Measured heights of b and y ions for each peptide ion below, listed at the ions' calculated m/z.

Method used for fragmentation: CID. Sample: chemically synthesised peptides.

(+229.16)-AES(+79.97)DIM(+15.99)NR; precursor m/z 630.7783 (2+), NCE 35
Mz: 289.162; y: 2; ann: y2
Mz: 301.207; y: 2; ann: b1
Mz: 430.250; y: 4; ann: b2
Mz: 436.197; y: 4; ann: y3
Mz: 549.281; y: 100; ann: y4
Mz: 597.248; y: 3; ann: b3
Mz: 664.308; y: 8; ann: y5
Mz: 712.275; y: 15; ann: b4
Mz: 825.359; y: 5; ann: b5
Mz: 831.307; y: 2; ann: y6
Mz: 972.395; y: 2; ann: b6
Mz: 1086.438; y: 2; ann: b7

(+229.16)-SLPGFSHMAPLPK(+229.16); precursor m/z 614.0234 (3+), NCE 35
Mz: 376.276; y: 1; ann: y1
Mz: 430.286; y: 1; ann: b2
Mz: 473.328; y: 23; ann: y2
Mz: 478.264; y: 35; ann: b7^2
Mz: 511.805; y: 2; ann: y7^2
Mz: 543.784; y: 47; ann: b8^2
Mz: 555.321; y: 1; ann: y8^2
Mz: 579.302; y: 100; ann: b9^2
Mz: 584.361; y: 2; ann: b4
Mz: 586.413; y: 8; ann: y3
Mz: 627.829; y: 2; ann: b10^2
Mz: 683.465; y: 54; ann: y4
Mz: 684.371; y: 27; ann: b11^2
Mz: 705.892; y: 1; ann: y11^2
Mz: 731.429; y: 7; ann: b5
Mz: 732.897; y: 2; ann: b12^2
Mz: 754.502; y: 17; ann: y5
Mz: 818.461; y: 6; ann: b6
Mz: 885.543; y: 4; ann: y6
Mz: 955.520; y: 1; ann: b7

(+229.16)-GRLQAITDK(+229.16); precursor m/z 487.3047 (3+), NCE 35
Mz: 188.642; y: 2; ann: y1^2
Mz: 222.150; y: 9; ann: b2^2
Mz: 278.692; y: 3; ann: b3^2
Mz: 287.192; y: 4; ann: b1
Mz: 296.679; y: 2; ann: y3^2
Mz: 342.721; y: 14; ann: b4^2
Mz: 376.276; y: 83; ann: y1
Mz: 378.240; y: 20; ann: b5^2
Mz: 388.739; y: 8; ann: y5^2
Mz: 434.782; y: 21; ann: b6^2
Mz: 443.293; y: 4; ann: b2
Mz: 491.303; y: 19; ann: y2
Mz: 542.819; y: 100; ann: b8^2
Mz: 556.377; y: 8; ann: b3
Mz: 587.361; y: 3; ann: y8^2
Mz: 592.350; y: 74; ann: y3
Mz: 684.435; y: 3; ann: b4
Mz: 705.434; y: 17; ann: y4
Mz: 755.473; y: 4; ann: b5
Mz: 776.472; y: 9; ann: y5
Mz: 868.557; y: 4; ann: b6
Mz: 904.530; y: 1; ann: y6
Mz: 1017.614; y: 2; ann: y7
Mz: 1084.631; y: 4; ann: b8

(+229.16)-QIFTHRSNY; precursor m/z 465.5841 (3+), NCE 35
Mz: 182.081; y: 14; ann: y1
Mz: 296.124; y: 7; ann: y2
Mz: 338.662; y: 37; ann: y5^2
Mz: 358.229; y: 40; ann: b1
Mz: 383.156; y: 5; ann: y3
Mz: 389.186; y: 40; ann: y6^2
Mz: 428.748; y: 9; ann: b5^2
Mz: 471.313; y: 63; ann: b2
Mz: 506.798; y: 37; ann: b6^2
Mz: 519.262; y: 2; ann: y8^2
Mz: 539.257; y: 28; ann: y4
Mz: 550.314; y: 14; ann: b7^2
Mz: 607.336; y: 100; ann: b8^2
Mz: 618.381; y: 30; ann: b3
Mz: 676.316; y: 49; ann: y5
Mz: 719.429; y: 16; ann: b4
Mz: 777.364; y: 42; ann: y6

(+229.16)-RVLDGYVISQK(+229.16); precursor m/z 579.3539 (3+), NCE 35
Mz: 193.639; y: 1; ann: b1^2
Mz: 243.174; y: 2; ann: b2^2
Mz: 252.671; y: 2; ann: y2^2
Mz: 296.187; y: 3; ann: y3^2
Mz: 299.716; y: 3; ann: b3^2
Mz: 352.729; y: 3; ann: y4^2
Mz: 357.229; y: 72; ann: b4^2
Mz: 376.276; y: 30; ann: y1
Mz: 386.271; y: 6; ann: b1
Mz: 467.271; y: 26; ann: b6^2
Mz: 483.795; y: 1; ann: y6^2
Mz: 485.340; y: 1; ann: b2
Mz: 504.334; y: 23; ann: y2
Mz: 516.806; y: 100; ann: b7^2
Mz: 569.819; y: 4; ann: y8^2
Mz: 573.348; y: 33; ann: b8^2
Mz: 591.366; y: 70; ann: y3
Mz: 598.424; y: 1; ann: b3
Mz: 616.864; y: 30; ann: b9^2
Mz: 680.893; y: 13; ann: b10^2
Mz: 704.450; y: 33; ann: y4
Mz: 713.451; y: 5; ann: b4
Mz: 770.472; y: 1; ann: b5
Mz: 803.519; y: 4; ann: y5
Mz: 933.536; y: 10; ann: b6
Mz: 1023.604; y: 17; ann: y7
Mz: 1032.604; y: 18; ann: b7
Mz: 1145.688; y: 3; ann: b8

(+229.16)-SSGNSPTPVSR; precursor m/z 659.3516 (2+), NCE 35
Mz: 262.151; y: 7; ann: y2
Mz: 280.164; y: 2; ann: y5^2
Mz: 317.202; y: 24; ann: b1
Mz: 361.219; y: 9; ann: y3
Mz: 404.234; y: 11; ann: b2
Mz: 429.227; y: 2; ann: y8^2
Mz: 458.272; y: 37; ann: y4
Mz: 461.256; y: 24; ann: b3
Mz: 501.254; y: 4; ann: y10^2
Mz: 559.320; y: 19; ann: y5
Mz: 575.299; y: 61; ann: b4
Mz: 662.331; y: 7; ann: b5
Mz: 743.405; y: 31; ann: y7
Mz: 759.383; y: 4; ann: b6
Mz: 857.448; y: 15; ann: y8
Mz: 860.431; y: 100; ann: b7
Mz: 914.469; y: 28; ann: y9
Mz: 957.484; y: 11; ann: b8
Mz: 1001.501; y: 44; ann: y10
Mz: 1056.552; y: 24; ann: b9
Mz: 1143.584; y: 43; ann: b10

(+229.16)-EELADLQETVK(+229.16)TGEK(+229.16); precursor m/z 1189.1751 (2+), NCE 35
Mz: 359.213; y: 5; ann: b1
Mz: 376.276; y: 8; ann: y1
Mz: 488.255; y: 26; ann: b2
Mz: 505.318; y: 2; ann: y2
Mz: 562.340; y: 13; ann: y3
Mz: 601.339; y: 16; ann: b3
Mz: 610.884; y: 3; ann: y7^2
Mz: 663.387; y: 19; ann: y4
Mz: 672.377; y: 16; ann: b4
Mz: 675.406; y: 4; ann: y8^2
Mz: 739.435; y: 1; ann: y9^2
Mz: 787.404; y: 100; ann: b5
Mz: 795.977; y: 47; ann: y10^2
Mz: 853.490; y: 6; ann: y11^2
Mz: 857.985; y: 9; ann: b11^2
Mz: 889.009; y: 6; ann: y12^2
Mz: 900.488; y: 22; ann: b6
Mz: 908.509; y: 4; ann: b12^2
Mz: 937.020; y: 3; ann: b13^2
Mz: 945.551; y: 13; ann: y13^2
Mz: 1001.541; y: 21; ann: b14^2
Mz: 1010.072; y: 21; ann: y14^2
Mz: 1020.645; y: 39; ann: y5
Mz: 1028.546; y: 24; ann: b7
Mz: 1119.714; y: 14; ann: y6
Mz: 1157.589; y: 38; ann: b8
Mz: 1220.761; y: 29; ann: y7
Mz: 1258.636; y: 7; ann: b9
Mz: 1349.804; y: 24; ann: y8
Mz: 1357.705; y: 7; ann: b10
Mz: 1477.863; y: 15; ann: y9
Mz: 1590.947; y: 61; ann: y10
Mz: 1705.974; y: 14; ann: y11
Mz: 1714.963; y: 13; ann: b11
Mz: 1777.011; y: 11; ann: y12
Mz: 1816.010; y: 3; ann: b12
Mz: 1873.032; y: 3; ann: b13
Mz: 1890.095; y: 5; ann: y13

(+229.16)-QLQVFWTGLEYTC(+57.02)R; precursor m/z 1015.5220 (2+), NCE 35
Mz: 335.150; y: 1; ann: y2
Mz: 358.229; y: 29; ann: b1
Mz: 436.197; y: 3; ann: y3
Mz: 471.313; y: 27; ann: b2
Mz: 599.371; y: 100; ann: b3
Mz: 698.440; y: 54; ann: b4
Mz: 716.340; y: 1; ann: y11^2
Mz: 728.303; y: 9; ann: y5
Mz: 841.387; y: 6; ann: y6
Mz: 845.508; y: 52; ann: b5
Mz: 898.409; y: 32; ann: y7
Mz: 999.456; y: 20; ann: y8
Mz: 1031.588; y: 23; ann: b6
Mz: 1132.635; y: 21; ann: b7
Mz: 1185.536; y: 52; ann: y9
Mz: 1189.657; y: 9; ann: b8
Mz: 1302.741; y: 11; ann: b9
Mz: 1332.604; y: 80; ann: y10
Mz: 1431.673; y: 61; ann: y11
Mz: 1559.731; y: 27; ann: y12
Mz: 1594.847; y: 5; ann: b11
Mz: 1672.815; y: 29; ann: y13
Mz: 1695.894; y: 2; ann: b12
Mz: 1855.925; y: 4; ann: b13

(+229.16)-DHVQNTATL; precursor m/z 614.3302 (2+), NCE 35
Mz: 233.150; y: 5; ann: y2
Mz: 345.197; y: 9; ann: b1
Mz: 355.195; y: 9; ann: b4^2
Mz: 412.217; y: 23; ann: b5^2
Mz: 462.740; y: 55; ann: b6^2
Mz: 482.256; y: 11; ann: b2
Mz: 498.259; y: 100; ann: b7^2
Mz: 519.277; y: 4; ann: y5
Mz: 548.783; y: 59; ann: b8^2
Mz: 581.324; y: 25; ann: b3
Mz: 647.336; y: 5; ann: y6
Mz: 709.383; y: 25; ann: b4
Mz: 746.404; y: 2; ann: y7
Mz: 823.426; y: 12; ann: b5
Mz: 883.463; y: 4; ann: y8
Mz: 924.474; y: 5; ann: b6
Mz: 995.511; y: 9; ann: b7

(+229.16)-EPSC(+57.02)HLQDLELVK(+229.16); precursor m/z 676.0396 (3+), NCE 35
Mz: 359.213; y: 7; ann: b1
Mz: 376.276; y: 40; ann: y1
Mz: 420.697; y: 23; ann: b5^2
Mz: 475.344; y: 43; ann: y2
Mz: 477.239; y: 20; ann: b6^2
Mz: 541.269; y: 23; ann: b7^2
Mz: 543.298; y: 3; ann: b3
Mz: 588.428; y: 33; ann: y3
Mz: 593.866; y: 3; ann: y8^2
Mz: 598.782; y: 87; ann: b8^2
Mz: 655.324; y: 63; ann: b9^2
Mz: 662.395; y: 7; ann: y9^2
Mz: 703.328; y: 10; ann: b4
Mz: 717.471; y: 37; ann: y4
Mz: 719.845; y: 100; ann: b10^2
Mz: 776.387; y: 70; ann: b11^2
Mz: 825.922; y: 30; ann: b12^2
Mz: 830.555; y: 17; ann: y5
Mz: 834.453; y: 13; ann: y12^2
Mz: 840.387; y: 13; ann: b5
Mz: 945.582; y: 17; ann: y6
Mz: 953.471; y: 10; ann: b6
Mz: 1073.640; y: 7; ann: y7
Mz: 1196.557; y: 7; ann: b8

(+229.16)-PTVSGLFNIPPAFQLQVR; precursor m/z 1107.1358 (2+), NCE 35
Mz: 428.271; y: 4; ann: b2
Mz: 515.330; y: 1; ann: y4
Mz: 527.339; y: 7; ann: b3
Mz: 614.371; y: 6; ann: b4
Mz: 643.389; y: 3; ann: y5
Mz: 671.393; y: 7; ann: b5
Mz: 784.477; y: 13; ann: b6
Mz: 790.457; y: 4; ann: y6
Mz: 931.545; y: 12; ann: b7
Mz: 958.547; y: 7; ann: y8
Mz: 1045.588; y: 41; ann: b8
Mz: 1055.600; y: 100; ann: y9
Mz: 1158.672; y: 53; ann: b9
Mz: 1168.684; y: 12; ann: y10
Mz: 1282.727; y: 11; ann: y11
Mz: 1423.815; y: 1; ann: b12
Mz: 1429.795; y: 12; ann: y12
Mz: 1542.879; y: 4; ann: y13
Mz: 1599.901; y: 6; ann: y14
Mz: 1686.933; y: 10; ann: y15
Mz: 1786.001; y: 2; ann: y16

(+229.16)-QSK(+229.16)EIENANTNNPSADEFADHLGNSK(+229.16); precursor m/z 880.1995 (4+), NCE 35
Mz: 358.229; y: 2; ann: b1
Mz: 376.276; y: 7; ann: y1
Mz: 442.761; y: 11; ann: y6^2
Mz: 463.308; y: 6; ann: y2
Mz: 466.284; y: 7; ann: b4^2
Mz: 500.275; y: 4; ann: y7^2
Mz: 522.826; y: 7; ann: b5^2
Mz: 535.793; y: 3; ann: y8^2
Mz: 572.951; y: 1; ann: y14^3
Mz: 577.351; y: 10; ann: y3
Mz: 587.348; y: 10; ann: b6^2
Mz: 609.327; y: 5; ann: y9^2
Mz: 610.966; y: 1; ann: y15^3
Mz: 634.372; y: 59; ann: y4
Mz: 644.369; y: 13; ann: b7^2
Mz: 648.980; y: 1; ann: y16^3
Mz: 673.849; y: 17; ann: y10^2
Mz: 679.888; y: 14; ann: b8^2
Mz: 720.677; y: 1; ann: y18^3
Mz: 731.362; y: 5; ann: y11^2
Mz: 736.909; y: 12; ann: b9^2
Mz: 744.356; y: 2; ann: y19^3
Mz: 747.456; y: 21; ann: y5
Mz: 766.881; y: 6; ann: y12^2
Mz: 782.370; y: 3; ann: y20^3
Mz: 787.433; y: 17; ann: b10^2
Mz: 802.519; y: 3; ann: b3
Mz: 810.397; y: 4; ann: y13^2
Mz: 825.384; y: 4; ann: y21^3
Mz: 844.454; y: 45; ann: b11^2
Mz: 858.923; y: 100; ann: y14^2
Mz: 863.079; y: 13; ann: y22^3
Mz: 884.515; y: 4; ann: y6
Mz: 901.476; y: 41; ann: b12^2
Mz: 906.093; y: 1; ann: y23^3
Mz: 915.945; y: 21; ann: y15^2
Mz: 924.447; y: 39; ann: b21^3
Mz: 931.561; y: 3; ann: b4
Mz: 950.002; y: 2; ann: b13^2
Mz: 962.142; y: 33; ann: b22^3
Mz: 972.966; y: 5; ann: y16^2
Mz: 981.149; y: 15; ann: b23^3
Mz: 993.518; y: 5; ann: b14^2
Mz: 999.542; y: 8; ann: y7
Mz: 1019.163; y: 3; ann: b24^3
Mz: 1023.490; y: 7; ann: y17^2
Mz: 1025.179; y: 3; ann: y24^3
Mz: 1029.037; y: 8; ann: b15^2
Mz: 1044.645; y: 1; ann: b5
Mz: 1048.174; y: 7; ann: b25^3
Mz: 1070.579; y: 5; ann: y8
Mz: 1080.511; y: 5; ann: y18^2
Mz: 1086.550; y: 7; ann: b16^2
Mz: 1116.030; y: 15; ann: y19^2
Mz: 1151.072; y: 4; ann: b17^2
Mz: 1173.051; y: 2; ann: y20^2
Mz: 1173.688; y: 8; ann: b6
Mz: 1217.648; y: 1; ann: y9
Mz: 1224.606; y: 6; ann: b18^2
Mz: 1237.573; y: 3; ann: y21^2
Mz: 1287.731; y: 4; ann: b7
Mz: 1317.638; y: 26; ann: b20^2
Mz: 1358.768; y: 2; ann: b8
Mz: 1386.167; y: 1; ann: b21^2
Mz: 1461.717; y: 2; ann: y11
Mz: 1472.811; y: 1; ann: b9
Mz: 1801.944; y: 1; ann: b12

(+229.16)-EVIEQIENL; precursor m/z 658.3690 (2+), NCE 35
Mz: 246.145; y: 21; ann: y2
Mz: 359.213; y: 13; ann: b1
Mz: 375.187; y: 23; ann: y3
Mz: 458.281; y: 11; ann: b2
Mz: 488.271; y: 15; ann: y4
Mz: 571.365; y: 59; ann: b3
Mz: 616.330; y: 15; ann: y5
Mz: 700.408; y: 28; ann: b4
Mz: 745.373; y: 16; ann: y6
Mz: 828.466; y: 72; ann: b5
Mz: 858.457; y: 5; ann: y7
Mz: 941.551; y: 100; ann: b6
Mz: 957.525; y: 7; ann: y8
Mz: 1070.593; y: 75; ann: b7
Mz: 1184.636; y: 3; ann: b8

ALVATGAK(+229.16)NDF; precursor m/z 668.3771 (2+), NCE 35
Mz: 284.197; y: 8; ann: b3
Mz: 355.234; y: 7; ann: b4
Mz: 395.156; y: 11; ann: y3
Mz: 412.229; y: 4; ann: y5^2
Mz: 440.740; y: 5; ann: y6^2
Mz: 456.282; y: 19; ann: b5
Mz: 471.303; y: 17; ann: b8^2
Mz: 491.264; y: 11; ann: y7^2
Mz: 513.303; y: 12; ann: b6
Mz: 526.782; y: 34; ann: y8^2
Mz: 528.324; y: 30; ann: b9^2
Mz: 576.317; y: 31; ann: y9^2
Mz: 584.340; y: 22; ann: b7
Mz: 585.838; y: 100; ann: b10^2
Mz: 752.414; y: 28; ann: y4
Mz: 823.451; y: 20; ann: y5
Mz: 880.473; y: 43; ann: y6
Mz: 941.598; y: 31; ann: b8
Mz: 981.520; y: 31; ann: y7
Mz: 1052.557; y: 17; ann: y8
Mz: 1055.641; y: 1; ann: b9
Mz: 1151.626; y: 2; ann: y9